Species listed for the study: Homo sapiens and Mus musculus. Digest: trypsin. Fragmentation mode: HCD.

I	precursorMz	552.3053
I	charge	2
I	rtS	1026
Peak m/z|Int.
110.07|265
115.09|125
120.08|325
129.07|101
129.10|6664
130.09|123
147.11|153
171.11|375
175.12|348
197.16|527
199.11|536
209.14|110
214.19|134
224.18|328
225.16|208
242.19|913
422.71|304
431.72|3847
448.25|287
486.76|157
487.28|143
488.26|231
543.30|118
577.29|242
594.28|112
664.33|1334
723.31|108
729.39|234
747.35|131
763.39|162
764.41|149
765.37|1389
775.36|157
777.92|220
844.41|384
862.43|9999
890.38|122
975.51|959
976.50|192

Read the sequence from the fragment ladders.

The precursor's neutral mass is 1102.596 Da, given m/z 552.3053 and charge 2+.

Start at 19.018 (water plus a proton) and follow the y series from the C-terminus:
y1 175.12: +156.10 = R
y(n) 448.25: +273.13 = a gap that fits C(+57.02) + L/I, or S + W (order open)
y(n) 577.29: +129.04 = E
y(n) 664.33: +87.04 = S
y(n) 765.37: +101.04 = T
y(n) 862.43: +97.06 = P
y(n) 975.51: +113.08 = L/I
Between the last y ion and the whole peptide (MH+): 128.09 = K

Reading, N- to C-terminus: KLPTSE{273.13}R (unresolved stretches are given as masses). Any L could be I.

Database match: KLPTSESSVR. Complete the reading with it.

SSV weighs 273.132, for the gap of 273.13.
Total: 1102.598 Da calculated, 1102.596 Da from the precursor.

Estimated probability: 0.99
Marked peaks:
  171.11 PT-CO internal
  175.12 y(1)
  199.11 PT internal
  214.19 a(2)
  224.18 b(2)-H2O
  225.16 b(2)-NH3
  242.19 b(2)
  422.71 y(8)-H2O 2+
  431.72 y(8) 2+
  448.25 y(4)
  488.26 y(9) 2+
  543.30 precursor-H2O 2+
  577.29 y(5)
  664.33 y(6)
  765.37 y(7)
  844.41 y(8)-H2O
  862.43 y(8)
  975.51 y(9)